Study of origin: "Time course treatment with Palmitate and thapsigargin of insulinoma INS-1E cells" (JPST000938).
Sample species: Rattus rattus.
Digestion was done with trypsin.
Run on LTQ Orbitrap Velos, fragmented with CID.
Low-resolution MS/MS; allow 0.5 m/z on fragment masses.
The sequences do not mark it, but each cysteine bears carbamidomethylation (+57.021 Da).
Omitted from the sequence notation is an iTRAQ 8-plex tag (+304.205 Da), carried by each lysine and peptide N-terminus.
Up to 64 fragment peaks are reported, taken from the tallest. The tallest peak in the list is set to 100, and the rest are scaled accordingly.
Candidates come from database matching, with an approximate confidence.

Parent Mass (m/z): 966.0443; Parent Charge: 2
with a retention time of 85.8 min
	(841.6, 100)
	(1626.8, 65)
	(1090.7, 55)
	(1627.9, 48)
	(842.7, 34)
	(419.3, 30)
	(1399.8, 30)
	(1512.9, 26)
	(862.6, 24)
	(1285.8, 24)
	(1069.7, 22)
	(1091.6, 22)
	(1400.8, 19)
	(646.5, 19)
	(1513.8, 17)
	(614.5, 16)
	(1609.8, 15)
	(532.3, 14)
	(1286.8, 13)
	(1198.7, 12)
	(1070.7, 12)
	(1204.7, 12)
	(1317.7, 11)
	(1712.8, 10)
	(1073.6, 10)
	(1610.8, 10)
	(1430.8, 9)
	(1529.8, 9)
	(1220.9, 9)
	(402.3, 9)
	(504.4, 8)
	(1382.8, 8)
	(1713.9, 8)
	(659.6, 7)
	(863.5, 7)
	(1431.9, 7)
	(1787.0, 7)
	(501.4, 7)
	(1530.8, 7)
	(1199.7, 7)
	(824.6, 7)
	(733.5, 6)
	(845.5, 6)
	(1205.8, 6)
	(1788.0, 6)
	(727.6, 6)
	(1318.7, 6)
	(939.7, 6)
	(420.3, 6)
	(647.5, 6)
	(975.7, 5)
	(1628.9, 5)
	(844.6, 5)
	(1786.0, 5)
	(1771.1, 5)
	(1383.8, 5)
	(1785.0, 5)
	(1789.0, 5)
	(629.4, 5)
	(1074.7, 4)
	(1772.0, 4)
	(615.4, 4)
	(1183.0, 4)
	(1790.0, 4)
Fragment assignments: y3+ = 402.3 | y4+ = 501.4 | y5+ = 614.5 | y6+ = 727.6 | y7+ = 841.6 | y9+ = 1069.7 | y10+ = 1198.7 | y11+ = 1285.8 | y12+ = 1399.8 | y13+ = 1512.9 | b1+ = 419.3 | b2+ = 532.3 | b3+ = 646.5 | b4+ = 733.5 | b5+ = 862.6 | b6+ = 975.7 | b7+ = 1090.7 | b8+ = 1204.7 | b9+ = 1317.7 | b10+ = 1430.8 | b11+ = 1529.8 | y7-NH3+ = 824.6 | y8-NH3+ = 939.7 | y12-NH3+ = 1382.8 | b3-NH3+ = 629.4 | b5-H2O+ = 844.6 | b5-NH3+ = 845.5 | b7-NH3+ = 1073.6 | b12-NH3+ = 1626.8 | a2+ = 504.4 | b1+ isotope = 420.3 | y5+ isotope = 615.4 | b3+ isotope = 647.5 | y7+ isotope = 842.7 | b5+ isotope = 863.5 | y9+ isotope = 1070.7 | b7-NH3+ isotope = 1074.7 | b7+ isotope = 1091.6 | y10+ isotope = 1199.7 | b8+ isotope = 1205.8 | y11+ isotope = 1286.8 | b9+ isotope = 1318.7 | y12-NH3+ isotope = 1383.8 | y12+ isotope = 1400.8 | b10+ isotope = 1431.9 | y13+ isotope = 1513.8 | b11+ isotope = 1530.8 | b12-NH3+ isotope = 1627.9
Likeliest peptide: NLNSEIDNILVNLR (very strong, 99%)
Monoisotopic mass: 1930.0790 Da
Intensity explained: 88%
Cleavages seen: 11 of 13
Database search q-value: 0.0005
Precursor neutral mass: 1930.074 Da